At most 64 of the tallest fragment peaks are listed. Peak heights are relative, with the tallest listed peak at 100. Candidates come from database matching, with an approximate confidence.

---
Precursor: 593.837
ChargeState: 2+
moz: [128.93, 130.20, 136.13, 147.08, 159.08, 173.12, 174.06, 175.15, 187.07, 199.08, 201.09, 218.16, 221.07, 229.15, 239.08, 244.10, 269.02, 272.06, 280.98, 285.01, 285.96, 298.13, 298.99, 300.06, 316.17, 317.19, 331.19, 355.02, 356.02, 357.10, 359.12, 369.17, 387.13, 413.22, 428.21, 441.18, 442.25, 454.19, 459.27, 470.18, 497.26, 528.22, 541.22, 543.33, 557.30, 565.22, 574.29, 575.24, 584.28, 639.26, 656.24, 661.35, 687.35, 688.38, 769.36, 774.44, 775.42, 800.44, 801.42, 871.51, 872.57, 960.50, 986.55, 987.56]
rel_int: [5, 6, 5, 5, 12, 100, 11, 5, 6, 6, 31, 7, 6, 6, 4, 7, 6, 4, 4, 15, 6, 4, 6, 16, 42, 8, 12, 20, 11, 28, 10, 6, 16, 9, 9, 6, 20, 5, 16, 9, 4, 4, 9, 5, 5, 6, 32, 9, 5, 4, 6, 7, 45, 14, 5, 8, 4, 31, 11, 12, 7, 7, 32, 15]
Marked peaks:
147.08 → y1 +K
218.16 → y2 +A
331.19 → y3 +L
459.27 → y4 +Q
574.29 → y5 +D
687.35 → y6 +I
800.44 → y7 +I
871.51 → y8 +A
986.55 → y9 +D
201.09 → b2 +SL
316.17 → b3 +D
387.13 → b4 +A
441.18 → y4-H2O
442.25 → y4-NH3
557.30 → y5-NH3
298.13 → b3-H2O
369.17 → b4-H2O
173.12 → a2
359.12 → a4
575.24 → y5 13C
688.38 → y6 13C
801.42 → y7 13C
872.57 → y8 13C
987.56 → y9 13C
Peptide candidates:
1. SLDAIIDQLAK, probability 0.99
Intensity explained: 61%; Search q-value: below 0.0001; Protein match: 16S rRNA (cytosine(967)-C(5))-methyltransferase (Tery_0744, Q118A0); Order taken from the database: S1-L2

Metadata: Sample origin: Trichodesmium erythraeum IMS101. Experimental condition: strain: IMS101. Enzyme: trypsin. What were the spectra measured on? Orbitrap Fusion. The fragment scans are low resolution (about ±0.5 m/z).